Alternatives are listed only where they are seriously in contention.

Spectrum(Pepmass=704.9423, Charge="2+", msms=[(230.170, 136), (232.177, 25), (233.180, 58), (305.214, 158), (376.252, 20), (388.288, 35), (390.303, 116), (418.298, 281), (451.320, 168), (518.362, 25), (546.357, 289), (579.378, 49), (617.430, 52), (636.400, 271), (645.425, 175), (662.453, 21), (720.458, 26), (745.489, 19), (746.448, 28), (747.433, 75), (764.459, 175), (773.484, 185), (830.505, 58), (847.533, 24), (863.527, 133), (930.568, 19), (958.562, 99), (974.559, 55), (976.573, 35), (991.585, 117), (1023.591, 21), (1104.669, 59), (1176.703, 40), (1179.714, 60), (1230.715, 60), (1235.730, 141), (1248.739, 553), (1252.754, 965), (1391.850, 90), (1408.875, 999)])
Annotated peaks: 451.320 -> y1 +K[TMTpro] | 579.378 -> y2 +Q | 636.400 -> y3 +G | 764.459 -> y4 +Q | 863.527 -> y5 +V | 991.585 -> y6 +Q | 418.298 -> b1 +[TMTpro]-L | 546.357 -> b2 +Q | 645.425 -> b3 +V | 773.484 -> b4 +Q | 830.505 -> b5 +G | 958.562 -> b6 +Q | 746.448 -> y4-H2O | 747.433 -> y4-NH3 | 974.559 -> y6-NH3 | 390.303 -> a1 | 518.362 -> a2 | 617.430 -> a3 | 745.489 -> a4 | 930.568 -> a6 | 1408.875 -> prec | 305.214 -> intact tag
Matches:
* [TMTpro]-LQVQGQK[TMTpro]	very strong, 99%
Modified residues: a TMTpro tag on the N-terminus and a TMTpro tag on K7
Calculated mass: 1407.8695 Da
Precursor error: +0.4 ppm
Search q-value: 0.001
Protein match: Kidney mitochondrial carrier protein 1 isoform X1 (SLC25A30, A0A9F2WBZ9)
Protein positions: 117-123
Organism: Python bivittatus
Precursor neutral mass: 1407.870 Da
Residues the ladder does not order: none

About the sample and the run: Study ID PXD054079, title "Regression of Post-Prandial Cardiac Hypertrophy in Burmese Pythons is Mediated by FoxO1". The origin of the sample is Python bivittatus. The sample: material: heart ventricle tissue; mixed: pooled feeding timepoints (TMT multiplex). The digest was prepared with trypsin. The instrument used was Q Exactive HF-X. Peaks come from MaxQuant's processed lists, in which most multiply charged fragments are given as 1+.